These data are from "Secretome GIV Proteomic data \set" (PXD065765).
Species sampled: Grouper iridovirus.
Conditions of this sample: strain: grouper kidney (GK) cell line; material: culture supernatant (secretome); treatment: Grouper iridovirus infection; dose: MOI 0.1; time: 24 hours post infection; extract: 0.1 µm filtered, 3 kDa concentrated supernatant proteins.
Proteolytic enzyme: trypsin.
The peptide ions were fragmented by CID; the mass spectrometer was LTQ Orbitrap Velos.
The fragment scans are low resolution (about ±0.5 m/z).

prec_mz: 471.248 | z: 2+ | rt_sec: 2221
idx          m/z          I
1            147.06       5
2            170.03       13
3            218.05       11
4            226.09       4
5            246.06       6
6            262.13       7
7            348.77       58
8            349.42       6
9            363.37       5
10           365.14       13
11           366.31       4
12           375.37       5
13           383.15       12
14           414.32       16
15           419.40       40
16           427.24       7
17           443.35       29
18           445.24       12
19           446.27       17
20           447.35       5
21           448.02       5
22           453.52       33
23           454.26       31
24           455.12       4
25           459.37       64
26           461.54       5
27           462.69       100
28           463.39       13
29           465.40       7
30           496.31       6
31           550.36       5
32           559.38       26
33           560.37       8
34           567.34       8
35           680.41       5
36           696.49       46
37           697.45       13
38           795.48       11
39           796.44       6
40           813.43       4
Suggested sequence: NMHLAIDK
How sure: 99%
Mods: none; Protein: Fibroblast growth factor 22 (GIV78, Q5GAD8); Order not fixed by the main ion series: none
Ion assignments: 147.06 -> y1 | 218.05 -> a2 | 246.06 -> b2 | 262.13 -> y2 | 348.77 -> y6^2 | 365.14 -> b3-H2O | 366.31 -> b3-H2O+i | 375.37 -> y3 | 383.15 -> b3 | 414.32 -> y7^2 | 446.27 -> y4 | 447.35 -> y4+i | 462.69 -> parent-H2O^2 | 496.31 -> b4 | 550.36 -> b5-NH3 | 559.38 -> y5 | 560.37 -> y5+i | 567.34 -> b5 | 680.41 -> b6 | 696.49 -> y6 | 697.45 -> y6+i | 795.48 -> b7 | 796.44 -> b7+i